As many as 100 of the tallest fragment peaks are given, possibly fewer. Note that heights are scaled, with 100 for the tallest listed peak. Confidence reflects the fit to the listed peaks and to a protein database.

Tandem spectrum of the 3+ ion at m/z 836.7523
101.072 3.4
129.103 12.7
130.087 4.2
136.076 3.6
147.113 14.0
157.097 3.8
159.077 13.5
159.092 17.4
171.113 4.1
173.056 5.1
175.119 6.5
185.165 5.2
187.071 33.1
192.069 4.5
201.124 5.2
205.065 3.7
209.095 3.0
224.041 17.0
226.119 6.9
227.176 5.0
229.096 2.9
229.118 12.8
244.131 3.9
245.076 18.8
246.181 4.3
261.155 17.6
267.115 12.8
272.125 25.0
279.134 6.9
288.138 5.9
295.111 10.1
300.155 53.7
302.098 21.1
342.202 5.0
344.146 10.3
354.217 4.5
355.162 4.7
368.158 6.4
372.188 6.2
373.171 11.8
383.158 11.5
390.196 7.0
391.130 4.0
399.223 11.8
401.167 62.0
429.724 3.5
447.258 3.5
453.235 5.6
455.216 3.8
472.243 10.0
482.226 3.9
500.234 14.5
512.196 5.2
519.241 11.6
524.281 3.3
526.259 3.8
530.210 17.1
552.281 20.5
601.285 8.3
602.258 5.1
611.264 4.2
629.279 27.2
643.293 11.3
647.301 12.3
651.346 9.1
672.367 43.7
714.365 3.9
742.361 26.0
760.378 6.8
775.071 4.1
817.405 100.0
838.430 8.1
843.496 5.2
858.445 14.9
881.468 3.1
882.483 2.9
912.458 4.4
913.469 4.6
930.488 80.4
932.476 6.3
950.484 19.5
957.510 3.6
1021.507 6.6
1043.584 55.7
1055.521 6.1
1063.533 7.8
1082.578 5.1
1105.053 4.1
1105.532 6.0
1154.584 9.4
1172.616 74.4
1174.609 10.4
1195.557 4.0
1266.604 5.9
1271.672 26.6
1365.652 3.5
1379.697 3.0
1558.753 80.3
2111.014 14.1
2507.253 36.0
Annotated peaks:
ion	m/z
y(1) +K	147.11
y(4) +KGD	447.26
y(6) +PQ	672.37
y(7) +W	858.45
y(7)^2+	429.72
y(8) +V	957.51
y(10)^2+ +ED	601.29
y(13) +PPY	1558.75
y(18)^2+	1055.52
y(19)^2+ +V	1105.05
b(2) +DA	187.07
b(3) +L	300.16
b(4) +V	399.22
b(9)	950.48
b(10)^2+ +P	524.28
y(1)-H2O	129.10
y(1)-NH3	130.09
y(2)-H2O	244.13
b(9)-H2O	932.48
a(2)	159.08
int(EDV)	344.15
int(TEH)	368.16
int(PQKGD)	526.26
immonium Q	101.07
immonium Y	136.08
immonium W	159.09
Putative peptide: DALVATEHLPPYEDVWPQKGDK, probability 0.99
Modified residues: none | Elemental formula: C114H170N28O36 | Mass error: +0.7 ppm | Share of listed intensity explained: 28% | Backbone bonds with an ion: 11 of 21 | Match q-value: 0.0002 | Source protein: Uncharacterized protein YitL (yitL, O06747) | Protein's organism: Bacillus subtilis

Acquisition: The sample is from Bacillus subtilis subsp. subtilis str. 168. Sample details: strain: 168. Protease for the digest: trypsin. Analysis was carried out on Q Exactive.